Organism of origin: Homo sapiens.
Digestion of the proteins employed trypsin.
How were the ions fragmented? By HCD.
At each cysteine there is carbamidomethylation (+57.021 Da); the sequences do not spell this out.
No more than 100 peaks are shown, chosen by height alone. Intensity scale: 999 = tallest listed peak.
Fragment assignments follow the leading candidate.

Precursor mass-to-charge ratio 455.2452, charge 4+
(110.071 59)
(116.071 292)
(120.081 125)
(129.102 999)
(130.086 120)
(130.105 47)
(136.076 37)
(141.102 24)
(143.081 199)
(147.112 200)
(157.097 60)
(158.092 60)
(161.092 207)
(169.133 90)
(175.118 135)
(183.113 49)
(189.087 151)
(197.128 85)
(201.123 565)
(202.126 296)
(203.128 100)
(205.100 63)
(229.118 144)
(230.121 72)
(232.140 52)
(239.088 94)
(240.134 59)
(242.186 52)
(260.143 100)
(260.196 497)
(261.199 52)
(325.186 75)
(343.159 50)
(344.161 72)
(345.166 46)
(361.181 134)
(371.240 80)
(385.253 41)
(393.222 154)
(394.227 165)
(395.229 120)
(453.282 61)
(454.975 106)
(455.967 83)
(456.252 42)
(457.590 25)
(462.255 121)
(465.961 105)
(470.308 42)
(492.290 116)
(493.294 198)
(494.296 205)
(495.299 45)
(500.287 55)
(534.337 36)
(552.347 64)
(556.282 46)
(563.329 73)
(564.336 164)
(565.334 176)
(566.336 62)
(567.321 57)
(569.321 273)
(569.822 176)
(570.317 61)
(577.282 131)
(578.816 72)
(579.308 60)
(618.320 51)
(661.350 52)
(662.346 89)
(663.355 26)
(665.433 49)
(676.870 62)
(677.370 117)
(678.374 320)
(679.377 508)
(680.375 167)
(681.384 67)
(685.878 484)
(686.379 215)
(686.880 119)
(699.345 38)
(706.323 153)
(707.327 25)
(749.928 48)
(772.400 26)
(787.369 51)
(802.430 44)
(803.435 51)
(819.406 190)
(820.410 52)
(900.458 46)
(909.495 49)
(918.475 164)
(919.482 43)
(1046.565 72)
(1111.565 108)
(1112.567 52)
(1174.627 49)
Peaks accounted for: y_1 +K 147.112 | y_2 +L 260.196 | y_4 +SD 462.255 | y_5 +D 577.282 | y_6 +E 706.323 | y_7 +L 819.406 | y_8 +V 918.475 | y_9 +K 1046.565 | y_10 +Q 1174.627 | y_12^2 +PV 685.878 | y_12^3 457.590 | y_13^2 +K 749.928 | b_2 +ST 189.087 | b_7 772.400 | b_9^2 +KV 500.287 | y_1-18 129.102 | y_1-17 130.086 | y_2-18 242.186 | y_8-18 900.458 | y_10-18^2 578.816 | y_10-17^2 579.308 | y_12-18^2 676.870 | y_12-17^2 677.370 | a_2 161.092 | internal PVQ 325.186 | internal KPVQ 453.282 | internal PVQKV 552.347 | internal PVQKVL 665.433 | y_1-18 iso1 130.105 | y_2 iso1 261.199 | y_12^2 iso1 686.379 | y_12^2 iso2 686.880 | y_6 iso1 707.327 | y_7 iso1 820.410 | y_8 iso1 919.482
Candidate: STMKPVQKVLEDSDLK
How sure: high, 99%
PTMs: none
Intensity explained: 40%
Cleavages seen: 12 of 15
Protein match: Endoplasmic reticulum chaperone BiP (HSPA5, P11021)
Protein positions: 337-352
Taxon: Homo sapiens
Observed mass: 1816.952 Da
Stretches of unproven order: S1-T2, P5-V6, S13-D14